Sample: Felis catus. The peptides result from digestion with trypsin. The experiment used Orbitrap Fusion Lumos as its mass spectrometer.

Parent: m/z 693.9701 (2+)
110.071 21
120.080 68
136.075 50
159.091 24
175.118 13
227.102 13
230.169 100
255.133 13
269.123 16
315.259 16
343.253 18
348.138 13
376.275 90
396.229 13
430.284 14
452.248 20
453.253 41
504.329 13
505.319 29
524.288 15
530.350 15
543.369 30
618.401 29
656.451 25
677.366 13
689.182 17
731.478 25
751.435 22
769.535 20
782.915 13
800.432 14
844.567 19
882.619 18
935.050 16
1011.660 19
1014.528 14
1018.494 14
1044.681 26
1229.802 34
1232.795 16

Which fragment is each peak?
  230.169 cleaved tag
  376.275 y1
  543.369 b3
  505.319 y2
  618.401 y3
  1044.681 y7
  656.451 b4
  731.478 y4
  769.535 b5
  1011.660 b7
  844.567 y5
  343.253 b1
  882.619 b6
  315.259 a1
  430.284 b2

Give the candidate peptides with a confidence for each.
[TMT6plex]-LSLLLLEK[TMT6plex], firm, 99%